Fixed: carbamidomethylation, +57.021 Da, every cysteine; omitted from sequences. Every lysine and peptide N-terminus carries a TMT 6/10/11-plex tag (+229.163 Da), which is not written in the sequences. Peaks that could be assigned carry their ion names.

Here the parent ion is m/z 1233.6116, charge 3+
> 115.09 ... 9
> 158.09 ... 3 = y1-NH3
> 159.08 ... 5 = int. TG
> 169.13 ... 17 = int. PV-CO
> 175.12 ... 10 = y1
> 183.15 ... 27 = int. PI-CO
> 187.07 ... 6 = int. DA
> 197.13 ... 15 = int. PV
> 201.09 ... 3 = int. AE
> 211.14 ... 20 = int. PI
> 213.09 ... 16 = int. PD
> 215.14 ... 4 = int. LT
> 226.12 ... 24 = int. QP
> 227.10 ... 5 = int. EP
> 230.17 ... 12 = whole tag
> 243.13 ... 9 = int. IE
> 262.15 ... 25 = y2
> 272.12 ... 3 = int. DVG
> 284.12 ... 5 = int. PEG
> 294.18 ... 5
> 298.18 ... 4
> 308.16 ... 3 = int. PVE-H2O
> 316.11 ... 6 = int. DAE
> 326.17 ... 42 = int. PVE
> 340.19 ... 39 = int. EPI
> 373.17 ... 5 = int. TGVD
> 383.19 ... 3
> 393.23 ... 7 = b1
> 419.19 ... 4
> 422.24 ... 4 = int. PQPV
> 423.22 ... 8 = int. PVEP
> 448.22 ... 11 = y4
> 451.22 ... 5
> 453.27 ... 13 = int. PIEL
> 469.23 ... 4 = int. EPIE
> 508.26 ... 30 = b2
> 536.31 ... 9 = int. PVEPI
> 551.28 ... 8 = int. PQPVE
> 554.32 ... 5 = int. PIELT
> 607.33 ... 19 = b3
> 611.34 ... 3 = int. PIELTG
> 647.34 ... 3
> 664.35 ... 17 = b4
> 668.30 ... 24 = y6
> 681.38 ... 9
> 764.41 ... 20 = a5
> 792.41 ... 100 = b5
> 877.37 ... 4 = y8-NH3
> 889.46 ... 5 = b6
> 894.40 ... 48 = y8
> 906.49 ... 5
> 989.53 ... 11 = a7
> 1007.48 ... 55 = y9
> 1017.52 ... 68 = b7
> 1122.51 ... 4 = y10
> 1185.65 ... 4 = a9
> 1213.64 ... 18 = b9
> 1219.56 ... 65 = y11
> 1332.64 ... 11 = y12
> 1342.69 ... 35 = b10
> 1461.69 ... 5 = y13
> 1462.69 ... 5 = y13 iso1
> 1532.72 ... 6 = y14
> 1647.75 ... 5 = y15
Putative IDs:
1. YDVGQPQPVEPIELTGVDAELPDLPEGYGESR, 99%
Mods: only the fixed ones | Cleavages seen: 21 of 31 | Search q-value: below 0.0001 | Measured neutral mass: 3697.813 Da | Order not fixed by the main ion series: P8-V9, P11-V17, P25-E26, G27-Y28, G29-E30

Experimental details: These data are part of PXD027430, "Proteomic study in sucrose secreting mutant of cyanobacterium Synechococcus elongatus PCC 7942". Organism: Synechococcus elongatus PCC 7942 = FACHB-805. Experimental condition: strain: PCC 7942. The proteins had been digested by trypsin. The instrument was Q Exactive HF.